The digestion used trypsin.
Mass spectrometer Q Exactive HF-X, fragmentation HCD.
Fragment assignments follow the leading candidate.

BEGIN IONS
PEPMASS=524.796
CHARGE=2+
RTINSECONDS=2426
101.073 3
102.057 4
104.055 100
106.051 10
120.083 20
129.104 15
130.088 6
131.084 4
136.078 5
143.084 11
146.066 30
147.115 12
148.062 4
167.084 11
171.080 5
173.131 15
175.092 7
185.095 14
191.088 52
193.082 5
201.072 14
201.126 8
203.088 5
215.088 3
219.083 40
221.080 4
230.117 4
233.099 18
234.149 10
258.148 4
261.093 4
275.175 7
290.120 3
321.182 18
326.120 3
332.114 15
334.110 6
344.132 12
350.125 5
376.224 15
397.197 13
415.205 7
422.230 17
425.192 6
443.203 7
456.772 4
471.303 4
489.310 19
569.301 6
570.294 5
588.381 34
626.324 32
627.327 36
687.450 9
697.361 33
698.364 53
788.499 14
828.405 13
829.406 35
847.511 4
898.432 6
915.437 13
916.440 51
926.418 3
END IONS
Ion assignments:
147.115  y1
275.175  y2
376.224  y3
489.310  y4
588.381  y5
687.450  y6
788.499  y7
261.093  b2
129.104  y1-18
130.088  y1-17
258.148  y2-17
471.303  y4-18
344.132  b3-18
443.203  b4-18
102.057  a1
233.099  a2
101.073  immonium Q
104.055  immonium M
Rank 1: EMTVVLTQK (prob. 99%)
Calculated monoisotopic mass: 1047.5634 Da; Share of listed intensity explained: 30%; Backbone bonds with an ion: 7 of 8; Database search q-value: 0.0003; Protein's organism: Brochothrix thermosphacta; Measured neutral mass: 1047.577 Da
Probably mixed in: MSMAGFTSSK, charge 2, m/z 523.74; its peaks: b2 219.083, y2 234.149, y3 321.182, b3 350.125, y4 422.230, y5 569.301, y6 626.324, y7 697.361, y8 828.405, y9 915.437